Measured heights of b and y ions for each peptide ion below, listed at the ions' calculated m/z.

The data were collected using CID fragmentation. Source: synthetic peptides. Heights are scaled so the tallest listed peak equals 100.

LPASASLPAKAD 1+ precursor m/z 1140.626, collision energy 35
369.213	1	b(4)
440.250	2	b(5)
501.267	47	y(5)
527.282	13	b(6)
614.351	11	y(6)
640.366	40	b(7)
701.383	14	y(7)
737.419	1	b(8)
772.420	8	y(8)
808.456	11	b(9)
859.452	29	y(9)
930.489	19	y(10)
936.551	34	b(10)
1007.588	100	b(11)
1027.542	9	y(11)

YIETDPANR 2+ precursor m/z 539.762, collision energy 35
229.130	2	y(4)²⁺
277.155	32	b(2)
289.162	1	y(2)
360.199	1	y(3)
401.688	2	y(7)²⁺
406.197	15	b(3)
457.252	39	y(4)
458.230	8	y(8)²⁺
507.245	9	b(4)
572.279	14	y(5)
622.272	24	b(5)
673.326	28	y(6)
802.369	100	y(7)
915.453	2	y(8)

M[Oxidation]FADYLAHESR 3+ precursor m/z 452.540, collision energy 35
175.119	3	y(1)
262.151	5	y(2)
264.630	8	y(4)²⁺
295.111	8	b(2)
300.148	5	y(5)²⁺
356.690	5	y(6)²⁺
366.148	5	b(3)
391.194	5	y(3)
438.222	41	y(7)²⁺
481.175	5	b(4)
495.736	49	y(8)²⁺
528.253	8	y(4)
531.254	100	y(9)²⁺
547.734	8	b(9)²⁺
599.290	8	y(5)
604.788	14	y(10)²⁺
644.238	14	b(5)

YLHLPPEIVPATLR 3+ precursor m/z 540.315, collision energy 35
279.174	46	y(5)²⁺
328.708	7	y(6)²⁺
385.250	1	y(7)²⁺
389.251	4	y(3)
425.727	4	b(7)²⁺
449.771	2	y(8)²⁺
460.288	6	y(4)
482.269	28	b(8)²⁺
527.298	1	b(4)
531.803	46	b(9)²⁺
557.341	100	y(5)
580.329	2	b(10)²⁺
656.409	5	y(6)
769.493	2	y(7)
850.446	5	b(7)
963.530	16	b(8)
1062.598	16	b(9)

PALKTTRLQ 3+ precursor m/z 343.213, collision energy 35
147.076	14	y(1)
169.097	17	b(2)
205.642	3	b(4)²⁺
256.166	6	b(5)²⁺
260.160	3	y(2)
282.181	20	b(3)
309.682	17	y(5)²⁺
373.730	11	y(6)²⁺
384.740	9	b(7)²⁺
410.276	31	b(4)
416.262	11	y(3)
430.272	37	y(7)²⁺
441.282	20	b(8)²⁺
465.790	100	y(8)²⁺
517.309	26	y(4)
618.357	14	y(5)

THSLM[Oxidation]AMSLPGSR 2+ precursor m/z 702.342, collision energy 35
239.114	32	b(2)
308.674	14	y(6)²⁺
326.146	11	b(3)
374.195	7	y(7)²⁺
409.713	4	y(8)²⁺
416.225	100	y(4)
438.191	4	b(8)²⁺
439.230	11	b(4)
483.231	7	y(9)²⁺
494.733	4	b(9)²⁺
529.309	25	y(5)
539.773	7	y(10)²⁺
571.770	7	b(11)²⁺
583.289	7	y(11)²⁺
586.265	21	b(5)
615.286	11	b(12)²⁺
616.341	32	y(6)
651.818	21	y(12)²⁺
657.302	32	b(6)
747.382	25	y(7)
788.343	25	b(7)
818.419	29	y(8)
875.375	18	b(8)
965.454	29	y(9)
988.459	54	b(9)
1078.538	25	y(10)
1085.512	4	b(10)
1165.570	100	y(11)
1229.565	7	b(12)

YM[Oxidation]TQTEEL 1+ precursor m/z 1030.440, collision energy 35
311.106	10	b(2)
412.154	3	b(3)
491.235	6	y(4)
540.212	33	b(4)
619.293	8	y(5)
641.260	25	b(5)
720.341	47	y(6)
770.303	60	b(6)
867.376	3	y(7)
899.345	100	b(7)

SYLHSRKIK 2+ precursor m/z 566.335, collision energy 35
251.103	19	b(2)
260.197	4	y(2)
364.187	4	b(3)
384.746	17	y(6)²⁺
388.292	4	y(3)
436.741	23	b(7)²⁺
441.288	26	y(7)²⁺
493.283	100	b(8)²⁺
501.246	15	b(4)
522.819	6	y(8)²⁺
544.393	21	y(4)
588.278	4	b(5)
631.425	30	y(5)
744.379	4	b(6)
768.484	28	y(6)
872.474	21	b(7)
881.568	9	y(7)
985.558	32	b(8)

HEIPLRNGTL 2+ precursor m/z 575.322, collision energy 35
233.150	1	y(2)
267.109	35	b(2)
373.719	2	b(6)²⁺
380.193	27	b(3)
385.730	3	y(7)²⁺
430.741	1	b(7)²⁺
459.251	3	b(8)²⁺
509.775	36	b(9)²⁺
560.315	3	y(5)
590.330	2	b(5)
673.399	1	y(6)
746.431	2	b(6)
770.452	100	y(7)
883.536	51	y(8)
917.495	2	b(8)
1012.579	15	y(9)
1018.543	2	b(9)

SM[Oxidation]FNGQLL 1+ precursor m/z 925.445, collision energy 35
373.245	2	y(3)
382.143	3	b(3)
430.266	4	y(4)
496.186	10	b(4)
544.309	9	y(5)
553.208	7	b(5)
681.266	46	b(6)
691.377	26	y(6)
794.350	100	b(7)
838.413	1	y(7)

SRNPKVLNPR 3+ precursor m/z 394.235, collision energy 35
175.119	5	y(1)
193.611	1	y(3)²⁺
228.122	3	b(4)²⁺
244.140	7	b(2)
272.172	20	y(2)
292.169	18	b(5)²⁺
299.687	6	y(5)²⁺
341.703	60	b(6)²⁺
358.183	51	b(3)
363.735	2	y(6)²⁺
386.215	40	y(3)
412.261	8	y(7)²⁺
455.236	11	b(4)
469.283	3	y(8)²⁺
499.299	100	y(4)
583.331	37	b(5)
598.367	71	y(5)
682.399	3	b(6)

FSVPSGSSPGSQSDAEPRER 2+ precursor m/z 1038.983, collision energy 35
304.162	1	y(2)
518.261	1	b(5)
557.315	73	y(4)
587.776	2	y(10)²⁺
616.287	2	y(11)²⁺
662.314	1	b(7)
664.813	12	y(12)²⁺
686.358	4	y(5)
708.329	6	y(13)²⁺
749.346	3	b(8)
751.845	6	y(14)²⁺
757.395	100	y(6)
780.356	6	y(15)²⁺
823.872	2	y(16)²⁺
846.399	4	b(9)
872.422	52	y(7)
921.932	15	y(18)²⁺
951.927	4	b(19)²⁺
959.454	4	y(8)
965.448	5	y(19)²⁺
990.453	2	b(11)
1087.513	5	y(9)
1118.511	2	b(12)
1174.545	2	y(10)
1205.543	1	b(13)
1231.566	1	y(11)
1320.570	25	b(14)
1328.619	12	y(12)
1415.651	2	y(13)
1502.683	11	y(14)
1520.650	14	b(16)
1646.736	1	y(16)
1743.789	3	y(17)
1773.804	2	b(18)
1902.846	12	b(19)

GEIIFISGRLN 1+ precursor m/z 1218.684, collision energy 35
402.246	1	y(3)
413.239	3	b(4)
459.267	1	y(4)
546.299	3	y(5)
560.308	9	b(5)
659.383	2	y(6)
673.392	7	b(6)
760.424	3	b(7)
806.452	4	y(7)
817.445	2	b(8)
919.536	8	y(8)
973.547	100	b(9)
1032.620	66	y(9)
1086.631	83	b(10)
1161.663	3	y(10)